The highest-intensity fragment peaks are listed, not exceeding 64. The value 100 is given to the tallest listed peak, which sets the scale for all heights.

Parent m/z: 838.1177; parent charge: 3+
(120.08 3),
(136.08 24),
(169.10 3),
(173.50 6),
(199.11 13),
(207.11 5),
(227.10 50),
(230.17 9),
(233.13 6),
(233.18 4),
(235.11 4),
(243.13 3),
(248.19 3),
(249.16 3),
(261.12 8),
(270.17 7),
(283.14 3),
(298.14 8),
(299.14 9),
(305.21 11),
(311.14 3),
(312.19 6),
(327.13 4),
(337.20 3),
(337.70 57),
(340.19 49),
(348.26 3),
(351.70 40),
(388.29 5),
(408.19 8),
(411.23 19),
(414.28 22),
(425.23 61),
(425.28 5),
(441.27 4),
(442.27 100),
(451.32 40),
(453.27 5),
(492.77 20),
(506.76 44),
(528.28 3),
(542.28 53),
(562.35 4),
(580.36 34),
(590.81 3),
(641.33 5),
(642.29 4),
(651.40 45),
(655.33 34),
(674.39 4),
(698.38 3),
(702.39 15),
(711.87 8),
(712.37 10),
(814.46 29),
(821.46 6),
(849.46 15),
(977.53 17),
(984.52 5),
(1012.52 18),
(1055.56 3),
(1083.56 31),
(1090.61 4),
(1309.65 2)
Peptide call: [TMTpro]-HPYFYAPELLYYAEK[TMTpro] - 99%
PTMs: a TMTpro tag on the N-terminus and a TMTpro tag on K15 | Formula: C111[13C]14H176N20[15N]4O30 | Monoisotopic mass: 2511.3335 Da | Bonds covered: 14 of 14 | Source protein: Albumin (Alb, P02770) | Observed mass: 2511.331 Da | Order not shown by the fragments: none
Peaks accounted for: {"y1": 451.32, "y2": 580.36, "y3": 651.40, "y4": 814.46, "y5": 977.53, "y6": 1090.61, "b1": 442.27, "b2(2+)": 270.17, "b3": 702.39, "b3(2+)": 351.70, "b4": 849.46, "b4(2+)": 425.23, "b5": 1012.52, "b5(2+)": 506.76, "b6": 1083.56, "b6(2+)": 542.28, "b7(2+)": 590.81, "b8": 1309.65, "b8(2+)": 655.33, "b9(2+)": 711.87, "y2-H2O": 562.35, "a1": 414.28, "a3": 674.39, "a4": 821.46, "a5": 984.52, "a6": 1055.56, "internal-AP": 169.10, "internal-PE-CO": 199.11, "internal-YA-CO": 207.11, "internal-PE": 227.10, "internal-PY-CO": 233.13, "internal-YA": 235.11, "internal-EL": 243.13, "internal-PY": 261.12, "internal-YF-CO": 283.14, "internal-APE": 298.14, "internal-YY-CO": 299.14, "internal-YF": 311.14, "internal-YY": 327.13, "internal-PEL": 340.19, "internal-PYF": 408.19, "internal-PELL": 453.27, "internal-PYFYA": 642.29, "imm F": 120.08, "imm Y": 136.08, "tag ion": 305.21, "b9(2+) 13C": 712.37}

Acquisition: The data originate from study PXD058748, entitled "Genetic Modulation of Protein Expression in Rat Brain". Species sampled: Rattus norvegicus. Sample details: material: whole brain. The protein sample was treated with trypsin for digestion. Spectra were acquired by HCD fragmentation; the instrument was Orbitrap Fusion.